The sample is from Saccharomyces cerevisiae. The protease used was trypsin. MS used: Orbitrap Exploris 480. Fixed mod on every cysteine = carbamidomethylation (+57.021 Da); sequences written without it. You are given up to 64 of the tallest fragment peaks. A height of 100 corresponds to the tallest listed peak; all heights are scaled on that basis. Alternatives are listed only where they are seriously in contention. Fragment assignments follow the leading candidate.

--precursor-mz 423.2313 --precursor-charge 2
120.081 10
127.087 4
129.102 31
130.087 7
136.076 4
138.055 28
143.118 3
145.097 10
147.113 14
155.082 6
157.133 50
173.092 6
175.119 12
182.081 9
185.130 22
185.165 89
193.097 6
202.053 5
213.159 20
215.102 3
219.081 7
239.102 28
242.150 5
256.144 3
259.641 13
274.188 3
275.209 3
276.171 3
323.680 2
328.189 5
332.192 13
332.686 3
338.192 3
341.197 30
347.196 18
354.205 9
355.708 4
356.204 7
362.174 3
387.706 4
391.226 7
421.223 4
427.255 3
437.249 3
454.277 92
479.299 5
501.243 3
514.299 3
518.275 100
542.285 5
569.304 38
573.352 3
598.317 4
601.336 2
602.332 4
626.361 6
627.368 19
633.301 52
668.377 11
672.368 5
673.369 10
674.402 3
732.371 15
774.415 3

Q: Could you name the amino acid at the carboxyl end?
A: R = arginine.

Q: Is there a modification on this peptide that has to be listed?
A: Yes. To report: oxidation on M5.

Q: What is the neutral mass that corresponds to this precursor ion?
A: The value is 844.448 Da, the product of (m/z − 1.00728) and 2.

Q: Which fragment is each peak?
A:
175.119  y1
274.188  y2
421.223  y3
518.275  y4
259.641  y4++
633.301  y5
732.371  y6
213.159  b2
328.189  b3
454.277  y4-CH4SO
501.243  y4-NH3
569.304  y5-CH4SO
668.377  y6-CH4SO
185.165  a2

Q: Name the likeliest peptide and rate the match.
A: LVDPM(ox)VR
Reliability: near certain

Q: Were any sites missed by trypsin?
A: None.

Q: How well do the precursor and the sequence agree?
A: A theoretical m/z of 423.2311 puts the error at +0.4 ppm.

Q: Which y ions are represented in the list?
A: y1, y2, y3, y4, y5 and y6.

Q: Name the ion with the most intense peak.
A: For m/z 518.275, the assignment is y4: the last 4 residues (PMVR), charge 1+.